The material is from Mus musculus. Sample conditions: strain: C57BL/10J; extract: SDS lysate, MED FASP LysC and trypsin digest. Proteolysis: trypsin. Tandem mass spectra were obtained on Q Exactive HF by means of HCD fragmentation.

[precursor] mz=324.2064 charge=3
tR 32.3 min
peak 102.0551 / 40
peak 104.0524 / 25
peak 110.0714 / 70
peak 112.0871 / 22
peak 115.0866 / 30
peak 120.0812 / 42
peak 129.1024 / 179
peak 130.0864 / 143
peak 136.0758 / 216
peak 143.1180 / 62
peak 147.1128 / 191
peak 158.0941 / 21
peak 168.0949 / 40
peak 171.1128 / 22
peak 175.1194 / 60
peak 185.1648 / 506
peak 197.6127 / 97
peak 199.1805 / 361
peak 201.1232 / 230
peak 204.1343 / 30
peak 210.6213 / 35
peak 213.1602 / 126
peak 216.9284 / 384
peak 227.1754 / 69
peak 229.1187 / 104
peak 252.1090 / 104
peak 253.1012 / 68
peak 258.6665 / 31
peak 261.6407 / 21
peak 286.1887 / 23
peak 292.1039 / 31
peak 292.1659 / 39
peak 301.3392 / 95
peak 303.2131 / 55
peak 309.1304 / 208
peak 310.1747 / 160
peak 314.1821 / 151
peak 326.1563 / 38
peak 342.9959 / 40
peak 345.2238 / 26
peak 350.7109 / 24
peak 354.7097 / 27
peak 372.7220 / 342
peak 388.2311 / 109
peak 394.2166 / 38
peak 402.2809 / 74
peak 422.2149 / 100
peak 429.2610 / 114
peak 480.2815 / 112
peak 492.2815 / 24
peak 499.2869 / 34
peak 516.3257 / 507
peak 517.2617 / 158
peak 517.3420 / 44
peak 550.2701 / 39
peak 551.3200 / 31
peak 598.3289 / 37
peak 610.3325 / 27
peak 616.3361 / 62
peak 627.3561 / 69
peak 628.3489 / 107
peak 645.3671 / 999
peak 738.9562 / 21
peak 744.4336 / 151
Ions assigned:
m/z 645.3671: y5+
m/z 516.3257: y4+
m/z 185.1648: internal LV-CO
m/z 199.1805: a2+
m/z 372.7220: y6++
m/z 201.1232: internal VE-CO
m/z 147.1128: y1+
m/z 129.1024: y1-H2O+
m/z 314.1821: y5-H2O++
m/z 744.4336: y6+
m/z 130.0864: y1-NH3+
m/z 213.1602: internal LV
m/z 429.2610: y7++
m/z 229.1187: internal VE
m/z 402.2809: y3+
m/z 627.3561: y5-H2O+
m/z 227.1754: b2+
m/z 303.2131: y2+
m/z 102.0551: imm. E
m/z 551.3200: b5-H2O+
m/z 258.6665: y4++
m/z 286.1887: y2-NH3+
m/z 112.0871: imm. R-NH3
Candidate sequences:
#1 LLVENVRK 99%
PTMs: none | Formula: C43H79N13O12 | Precursor error: +0.3 ppm | Intensity explained: 61% | Observed mass: 969.597 Da
Likely co-fragmented peptide: NHGIAGLYK (3+), giving b2+ 252.1090, b3+ 309.1304, y2+ 310.1747, b4+ 422.2149, y4+ 480.2815, b6+ 550.2701